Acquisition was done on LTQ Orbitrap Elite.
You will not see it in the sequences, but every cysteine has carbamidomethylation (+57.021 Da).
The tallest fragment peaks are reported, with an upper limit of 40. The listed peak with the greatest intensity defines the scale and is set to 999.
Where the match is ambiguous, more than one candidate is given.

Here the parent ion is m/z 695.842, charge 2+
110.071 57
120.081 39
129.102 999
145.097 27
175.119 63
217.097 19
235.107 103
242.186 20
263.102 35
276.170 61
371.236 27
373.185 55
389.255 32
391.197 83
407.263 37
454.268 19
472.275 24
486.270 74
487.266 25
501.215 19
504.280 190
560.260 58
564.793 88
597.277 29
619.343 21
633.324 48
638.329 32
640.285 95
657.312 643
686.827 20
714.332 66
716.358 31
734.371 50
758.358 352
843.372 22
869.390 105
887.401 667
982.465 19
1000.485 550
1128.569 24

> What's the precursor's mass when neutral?
(m/z − 1.00728) × 2 = 1389.669 Da.

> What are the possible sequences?
N[Deamidated]FKIETPPCQR
Conf.: 99%

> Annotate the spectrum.
- y1, 175.119
- y4, 560.260
- y5, 657.312
- y6, 758.358
- y7, 887.401
- y8, 1000.485
- y9^2, 564.793
- y10^2, 638.329
- b2, 263.102
- b3, 391.197
- b4, 504.280
- b5, 633.324
- b6, 734.371
- y5-NH3, 640.285
- y7-H2O, 869.390
- b3-H2O, 373.185
- b4-H2O, 486.270
- b6-H2O, 716.358
- a2, 235.107
- int KI, 242.186
- int FK, 276.170
- int FKI, 389.255
- int KIET, 472.275
- F immonium, 120.081
- b4-H2O isotope, 487.266

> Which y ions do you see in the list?
y1, y4, y5, y6, y7, y8, y9 and y10.

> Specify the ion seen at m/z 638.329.
Ion y10^2 is the peak at m/z 638.329: the last 10 residues (FKIETPPCQR), charge 2+.

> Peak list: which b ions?
b2, b3, b4, b5 and b6.